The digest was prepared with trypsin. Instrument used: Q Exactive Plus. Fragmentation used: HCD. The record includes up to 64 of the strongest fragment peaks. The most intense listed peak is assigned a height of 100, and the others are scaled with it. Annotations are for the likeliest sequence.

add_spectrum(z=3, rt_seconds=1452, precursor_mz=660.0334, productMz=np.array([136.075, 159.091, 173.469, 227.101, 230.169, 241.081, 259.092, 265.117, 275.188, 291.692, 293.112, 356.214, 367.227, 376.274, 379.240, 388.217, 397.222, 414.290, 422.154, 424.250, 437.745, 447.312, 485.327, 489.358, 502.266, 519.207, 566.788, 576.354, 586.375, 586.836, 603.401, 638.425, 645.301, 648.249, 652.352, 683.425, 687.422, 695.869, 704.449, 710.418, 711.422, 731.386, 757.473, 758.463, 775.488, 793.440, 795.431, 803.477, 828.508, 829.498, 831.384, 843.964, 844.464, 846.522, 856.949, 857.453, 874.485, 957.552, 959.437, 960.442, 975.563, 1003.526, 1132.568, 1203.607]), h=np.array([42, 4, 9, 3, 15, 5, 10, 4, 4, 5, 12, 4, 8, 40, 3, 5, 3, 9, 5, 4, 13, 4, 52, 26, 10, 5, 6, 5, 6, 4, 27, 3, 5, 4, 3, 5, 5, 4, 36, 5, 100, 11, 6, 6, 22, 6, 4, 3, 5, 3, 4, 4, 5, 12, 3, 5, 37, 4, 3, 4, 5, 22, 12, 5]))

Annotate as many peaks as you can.
376.274 [y1] | 489.358 [y2] | 603.401 [y3] | 704.449 [y4] | 775.488 [y5] | 846.522 [y6] | 975.563 [y7] | 414.290 [b2] | 485.327 [b3] | 711.422 [b5] | 874.485 [b6] | 1003.526 [b7] | 1132.568 [b8] | 1203.607 [b9] | 586.375 [y3-NH3] | 687.422 [y4-NH3] | 757.473 [y5-H2O] | 758.463 [y5-NH3] | 379.240 [y5-H2O^2] | 828.508 [y6-H2O] | 829.498 [y6-NH3] | 957.552 [y7-H2O] | 683.425 [a5] | 227.101 [internal PE] | 241.081 [internal EE-H2O] | 259.092 [internal EE] | 265.117 [internal EY-CO] | 293.112 [internal EY] | 422.154 [internal EYE] | 519.207 [internal PEYE] | 648.249 [internal PEYEE] | 136.075 [imm(Y)] | 230.169 [whole tag]

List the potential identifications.
(tmt)-ALAPEYEEAATNLK(tmt) - 99%
Probable second peptide in the scan: (tmt)-GGEDGWQLTGAVEAK(tmt)/3 at m/z 659.35, with 447.312 [y2] | 576.354 [y3] | 645.301 [b5] | 803.477 [y6] | 831.384 [b6] | 959.437 [b7]